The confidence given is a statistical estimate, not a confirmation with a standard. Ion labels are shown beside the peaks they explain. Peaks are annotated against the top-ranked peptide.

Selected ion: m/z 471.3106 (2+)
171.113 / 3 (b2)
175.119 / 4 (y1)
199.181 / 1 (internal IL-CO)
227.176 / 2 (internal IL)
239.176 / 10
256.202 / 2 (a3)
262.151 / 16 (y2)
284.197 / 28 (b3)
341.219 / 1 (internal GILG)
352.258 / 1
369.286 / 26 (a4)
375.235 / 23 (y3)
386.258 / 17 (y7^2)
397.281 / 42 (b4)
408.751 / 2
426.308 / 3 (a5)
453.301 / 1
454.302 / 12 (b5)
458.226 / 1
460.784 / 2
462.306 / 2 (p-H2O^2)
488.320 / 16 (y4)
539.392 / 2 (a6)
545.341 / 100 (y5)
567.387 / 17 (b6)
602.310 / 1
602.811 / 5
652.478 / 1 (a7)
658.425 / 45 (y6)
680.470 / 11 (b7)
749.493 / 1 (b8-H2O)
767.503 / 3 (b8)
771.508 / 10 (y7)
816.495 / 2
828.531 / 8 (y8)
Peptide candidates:
- IGILGLISR	0.99
Modifications: none
Elemental formula: C43H80N12O11
Calculated monoisotopic mass: 940.6070 Da
Error: -0.3 ppm
Share of listed intensity explained: 94%
Cleavages seen: 8 of 8
Precursor neutral mass: 940.607 Da

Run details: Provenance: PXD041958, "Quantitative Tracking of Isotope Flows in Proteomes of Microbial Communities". Recorded for this sample: organism: acid mine drainage microbial community; material: biofilm; time: time point 0; setting: laboratory bioreactor, 40 °C, aerobic. Cleavage enzyme: trypsin. The instrument in this experiment was LTQ Orbitrap Velos; ions were fragmented by CID.